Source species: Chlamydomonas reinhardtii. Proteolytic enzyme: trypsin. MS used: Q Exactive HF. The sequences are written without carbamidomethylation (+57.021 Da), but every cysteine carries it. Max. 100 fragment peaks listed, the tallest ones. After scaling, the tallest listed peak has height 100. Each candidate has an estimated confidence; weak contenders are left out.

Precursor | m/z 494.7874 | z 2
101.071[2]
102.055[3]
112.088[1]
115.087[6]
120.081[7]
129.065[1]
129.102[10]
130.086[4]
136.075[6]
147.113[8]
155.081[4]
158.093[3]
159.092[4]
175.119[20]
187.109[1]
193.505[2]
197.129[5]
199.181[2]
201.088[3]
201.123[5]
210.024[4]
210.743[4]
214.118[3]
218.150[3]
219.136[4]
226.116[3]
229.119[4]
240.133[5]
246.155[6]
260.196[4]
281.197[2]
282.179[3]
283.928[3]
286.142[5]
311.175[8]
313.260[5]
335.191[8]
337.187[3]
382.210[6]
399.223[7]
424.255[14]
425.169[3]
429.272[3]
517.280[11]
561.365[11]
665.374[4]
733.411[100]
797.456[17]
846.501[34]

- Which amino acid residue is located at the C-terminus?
  Lysine, i.e. K.

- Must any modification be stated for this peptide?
  No, none to report.

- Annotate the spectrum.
  - 147.113: y1
- 335.191: y3
- 561.365: y5
- 733.411: y7
- 846.501: y8
- 129.102: y1-H2O
- 130.086: y1-NH3
- 115.087: a2
- 201.123: internal-DL-CO
- 229.119: internal-DL
- 286.142: internal-LGD
- 399.223: internal-LGDL

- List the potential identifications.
  AALGDLLTSK
Conf.: 0.99

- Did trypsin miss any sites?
  Zero missed sites.

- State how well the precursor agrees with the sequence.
  Theoretical m/z = 494.7873, thus error = +0.2 ppm.

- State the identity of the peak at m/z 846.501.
  The annotation at m/z 846.501 is y8, which stands for the last 8 residues (LGDLLTSK), charge 1+.

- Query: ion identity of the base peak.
  The peak at m/z 733.411 comes from y7, that is, the last 7 residues (GDLLTSK), charge 1+.